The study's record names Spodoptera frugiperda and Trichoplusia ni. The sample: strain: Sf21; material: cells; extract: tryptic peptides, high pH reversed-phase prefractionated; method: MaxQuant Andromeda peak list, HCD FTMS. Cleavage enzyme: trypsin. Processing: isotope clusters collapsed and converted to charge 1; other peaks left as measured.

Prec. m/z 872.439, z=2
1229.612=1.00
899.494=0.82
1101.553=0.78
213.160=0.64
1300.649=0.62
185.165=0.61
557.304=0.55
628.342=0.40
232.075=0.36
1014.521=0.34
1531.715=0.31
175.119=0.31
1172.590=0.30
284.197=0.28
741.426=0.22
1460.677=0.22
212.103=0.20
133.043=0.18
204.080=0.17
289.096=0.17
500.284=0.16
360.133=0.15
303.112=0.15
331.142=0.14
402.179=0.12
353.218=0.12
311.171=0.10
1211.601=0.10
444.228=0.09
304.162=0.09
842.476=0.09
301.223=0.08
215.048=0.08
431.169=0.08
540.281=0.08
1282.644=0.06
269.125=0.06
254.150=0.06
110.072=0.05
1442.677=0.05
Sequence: IVAC(+57.02)AGASDGTLAGPVER
Confidence: 0.99
Other candidates: none
PTMs: carbamidomethylation on C4; Chemical formula: C72H122N22O26S; Cleavages seen: 15 of 17; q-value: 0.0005; Protein: SFRICE_026552 (LOC126911733, A0A2H1WJB5); Observed mass: 1742.863 Da; Order taken from the database: I1-V2, P15-V16
Ion assignments:
1229.612 → y(13)
899.494 → y(9)
1101.553 → y(11)
213.160 → b(2)
1300.649 → y(14)
185.165 → a(2)
557.304 → y(5)
628.342 → y(6)
232.075 → int AC(+57.02)
1014.521 → y(10)
1531.715 → y(16)
175.119 → y(1)
1172.590 → y(12)
284.197 → b(3)
741.426 → y(7)
1460.677 → y(15)
133.043 → imm. C(cam)
204.080 → int AC(+57.02)-CO
289.096 → int C(+57.02)AG
500.284 → y(4)
360.133 → int AC(+57.02)AG
303.112 → int AC(+57.02)A
331.142 → int VAC(+57.02)
402.179 → int VAC(+57.02)A
1211.601 → y(13)-H2O
444.228 → b(4)
304.162 → y(2)
842.476 → y(8)
540.281 → y(5)-NH3
1282.644 → y(14)-H2O
254.150 → int GPV
1442.677 → y(15)-H2O